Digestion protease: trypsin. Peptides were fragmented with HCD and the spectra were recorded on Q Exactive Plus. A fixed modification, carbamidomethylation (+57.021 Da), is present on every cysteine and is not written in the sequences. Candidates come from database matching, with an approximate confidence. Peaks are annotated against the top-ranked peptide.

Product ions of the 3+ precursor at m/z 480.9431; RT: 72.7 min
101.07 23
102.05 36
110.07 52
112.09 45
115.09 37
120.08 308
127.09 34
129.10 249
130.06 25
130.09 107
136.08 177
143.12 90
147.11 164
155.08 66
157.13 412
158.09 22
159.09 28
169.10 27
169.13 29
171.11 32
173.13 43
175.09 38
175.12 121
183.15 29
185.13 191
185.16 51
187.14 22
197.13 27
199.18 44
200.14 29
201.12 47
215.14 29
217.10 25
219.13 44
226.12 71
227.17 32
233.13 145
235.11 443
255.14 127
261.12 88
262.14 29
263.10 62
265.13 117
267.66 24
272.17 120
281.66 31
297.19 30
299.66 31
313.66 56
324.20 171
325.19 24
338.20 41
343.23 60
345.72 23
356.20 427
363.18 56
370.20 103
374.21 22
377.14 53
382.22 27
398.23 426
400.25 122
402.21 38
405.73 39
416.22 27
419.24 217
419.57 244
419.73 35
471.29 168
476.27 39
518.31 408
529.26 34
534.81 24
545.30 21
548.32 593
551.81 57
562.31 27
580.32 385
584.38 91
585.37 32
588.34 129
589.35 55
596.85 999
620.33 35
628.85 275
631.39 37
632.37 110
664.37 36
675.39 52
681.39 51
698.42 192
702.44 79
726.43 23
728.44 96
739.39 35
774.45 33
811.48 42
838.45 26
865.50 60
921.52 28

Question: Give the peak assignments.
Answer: imm R-NH3 (112.09) | imm F (120.08) | a2 (157.13) | y1-NH3 (158.09) | y1 (175.12) | b2 (185.13) | internal-APG (226.12) | y2-NH3 (255.14) | y2 (272.17) | internal-PGAR (382.22) | y3-NH3 (402.21) | y3 (419.24) | y11+++ (419.57) | y4 (518.31) | internal-PGARM[+15.9949] (529.26) | b6-H2O (548.32) | y9++ (551.81) | y10++ (580.32) | y11-CH4SO++ (596.85) | y11-NH3++ (620.33) | y11++ (628.85) | y5 (631.39) | y12-CH4SO++ (632.37) | y12++ (664.37) | y6 (728.44) | y7-CH4SO (811.48)

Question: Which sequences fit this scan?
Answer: LAPGARM[+15.9949]PLVFPR
Confidence in the match: very high, 99%